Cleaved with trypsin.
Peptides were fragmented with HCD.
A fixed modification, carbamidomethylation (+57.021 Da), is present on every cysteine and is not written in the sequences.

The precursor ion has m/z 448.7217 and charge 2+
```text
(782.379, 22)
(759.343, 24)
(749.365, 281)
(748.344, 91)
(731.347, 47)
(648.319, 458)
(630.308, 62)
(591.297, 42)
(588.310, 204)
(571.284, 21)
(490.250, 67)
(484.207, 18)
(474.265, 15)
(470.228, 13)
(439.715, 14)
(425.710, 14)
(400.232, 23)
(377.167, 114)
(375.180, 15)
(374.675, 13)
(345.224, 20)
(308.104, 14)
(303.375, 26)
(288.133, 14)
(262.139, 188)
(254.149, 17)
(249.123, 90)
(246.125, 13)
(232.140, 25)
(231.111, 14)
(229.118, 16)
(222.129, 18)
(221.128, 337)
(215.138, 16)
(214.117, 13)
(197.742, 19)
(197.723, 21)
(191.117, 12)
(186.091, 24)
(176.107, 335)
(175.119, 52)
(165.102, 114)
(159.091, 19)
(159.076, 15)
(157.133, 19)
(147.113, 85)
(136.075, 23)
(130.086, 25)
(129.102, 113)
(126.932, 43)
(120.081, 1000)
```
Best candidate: FTGTLDDK
Certainty: firm
Modified residues: none; Chemical formula: C39H61N9O15; Precursor mass error: +0.2 ppm; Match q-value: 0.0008; Source protein: DUF4773 domain-containing protein (AWC38_SpisGene713, A0A2B4SX32); Protein positions: 91-98; Protein's organism: Stylophora pistillata; Measured neutral mass: 895.429 Da
Ion assignments:
120.08	imm. F
129.10	y1-H2O
130.09	y1-NH3
147.11	y1
159.08	int TG
215.14	int TL
221.13	a2
229.12	int LD
231.11	b2-H2O
249.12	b2
262.14	y2
288.13	b3-H2O
377.17	y3
439.72	precursor-H2O 2+
490.25	y4
591.30	y5
630.31	y6-H2O
648.32	y6
749.37	y7